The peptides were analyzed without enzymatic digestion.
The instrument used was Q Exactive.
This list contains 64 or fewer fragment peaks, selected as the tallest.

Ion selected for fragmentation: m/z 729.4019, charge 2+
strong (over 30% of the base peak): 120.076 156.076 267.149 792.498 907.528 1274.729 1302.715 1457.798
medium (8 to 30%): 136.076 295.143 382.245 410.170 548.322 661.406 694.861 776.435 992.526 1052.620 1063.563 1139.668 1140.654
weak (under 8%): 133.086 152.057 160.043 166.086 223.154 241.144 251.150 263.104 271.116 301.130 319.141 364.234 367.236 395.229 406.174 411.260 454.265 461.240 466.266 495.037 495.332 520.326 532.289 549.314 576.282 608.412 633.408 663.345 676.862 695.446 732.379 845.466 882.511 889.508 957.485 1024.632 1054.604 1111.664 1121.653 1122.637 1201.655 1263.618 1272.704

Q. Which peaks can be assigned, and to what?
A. y1 +H at 156.076 | y2 +Y at 319.141 | y3 +S at 406.174 | y5 +GL at 576.282 | y6 +R at 732.379 | y7 +L at 845.466 | y8 +F at 992.526 | y9 +A at 1063.563 | y9²⁺ at 532.289 | b4 at 395.229 | b5 +A at 466.266 | b8 +FLR at 882.511 | b10 +GL at 1052.620 | b11 +S at 1139.668 | b12 +Y at 1302.715 | y2-H2O at 301.130 | b11-H2O at 1121.653 | b11-NH3 at 1122.637 | a4 at 367.236 | a10 at 1024.632 | a11 at 1111.664 | a12 at 1274.729 | prec at 1457.798 | imm Y at 136.076

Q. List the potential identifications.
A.
* [Gln->pyro-Glu]-QLGLAFLRGLSYH (confidence 99%)

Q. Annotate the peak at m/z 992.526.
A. The ion at m/z 992.526 is y8, corresponding to the last 8 residues (FLRGLSYH), charge 1+.